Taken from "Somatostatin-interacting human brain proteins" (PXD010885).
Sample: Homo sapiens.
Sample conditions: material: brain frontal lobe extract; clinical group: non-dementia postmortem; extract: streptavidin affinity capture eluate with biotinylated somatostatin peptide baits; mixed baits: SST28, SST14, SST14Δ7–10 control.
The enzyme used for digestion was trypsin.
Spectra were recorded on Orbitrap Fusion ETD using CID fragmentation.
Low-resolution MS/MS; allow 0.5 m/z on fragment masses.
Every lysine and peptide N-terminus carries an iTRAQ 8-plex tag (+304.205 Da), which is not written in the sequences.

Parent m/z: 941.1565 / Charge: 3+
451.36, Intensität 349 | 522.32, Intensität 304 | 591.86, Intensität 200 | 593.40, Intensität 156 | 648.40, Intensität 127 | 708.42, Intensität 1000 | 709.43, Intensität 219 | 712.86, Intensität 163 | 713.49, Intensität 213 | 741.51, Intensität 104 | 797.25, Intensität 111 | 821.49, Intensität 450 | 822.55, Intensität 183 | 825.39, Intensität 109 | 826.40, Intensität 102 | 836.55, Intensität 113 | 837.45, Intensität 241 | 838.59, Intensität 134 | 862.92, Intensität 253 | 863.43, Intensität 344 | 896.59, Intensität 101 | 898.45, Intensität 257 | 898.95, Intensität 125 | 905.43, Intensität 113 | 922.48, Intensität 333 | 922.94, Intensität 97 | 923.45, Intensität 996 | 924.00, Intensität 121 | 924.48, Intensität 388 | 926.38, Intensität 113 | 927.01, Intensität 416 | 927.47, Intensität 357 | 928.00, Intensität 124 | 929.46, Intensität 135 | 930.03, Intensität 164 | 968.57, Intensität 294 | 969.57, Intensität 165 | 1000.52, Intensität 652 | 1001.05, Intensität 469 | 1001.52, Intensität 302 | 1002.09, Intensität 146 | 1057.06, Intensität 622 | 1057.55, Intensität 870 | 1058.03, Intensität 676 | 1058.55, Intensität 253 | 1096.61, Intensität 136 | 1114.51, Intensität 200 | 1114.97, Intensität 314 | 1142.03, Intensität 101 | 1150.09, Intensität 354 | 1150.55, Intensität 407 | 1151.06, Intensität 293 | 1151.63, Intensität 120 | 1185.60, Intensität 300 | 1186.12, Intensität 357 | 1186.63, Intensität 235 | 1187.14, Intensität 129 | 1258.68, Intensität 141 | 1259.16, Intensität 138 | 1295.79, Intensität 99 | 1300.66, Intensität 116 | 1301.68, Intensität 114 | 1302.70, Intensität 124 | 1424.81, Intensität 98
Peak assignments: 451.36 y1 +K; 522.32 y2 +A; 593.40 y3 +A; 708.42 y4 +N[Deamidated]; 821.49 y5 +I; 1096.61 y7 +QF; 591.86 b8^2+; 1295.79 b9 +L; 648.40 b9^2+; 1424.81 b10 +E; 712.86 b10^2+; 863.43 b13^2+ +GN[Deamidated]E; 1001.05 b15^2+ +QF; 1057.55 b16^2+ +I; 1114.97 b17^2+ +N[Deamidated]; 1150.55 b18^2+ +A; 1186.12 b19^2+ +A; 837.45 b5-18; 741.51 b4 or b11^2+; 927.47 y14^2+ or b14^2+; 968.57 y6 or b6; 709.43 y4 M+1; 822.55 y5 M+1; 838.59 b5-18 M+1
Assignment: LGEHNIDVLEGN[Deamidated]EQFIN[Deamidated]AAK (50%); LGEHN[Deamidated]IDVLEGNEQFIN[Deamidated]AAK (20%); LGEHNIDVLEGNEQFIN[Deamidated]AAK via the M+1 peak (15%)
Protein: Trypsin (P00761) | Location: 58-77 | Protein's organism: Sus scrofa | Observed mass: 2820.448 Da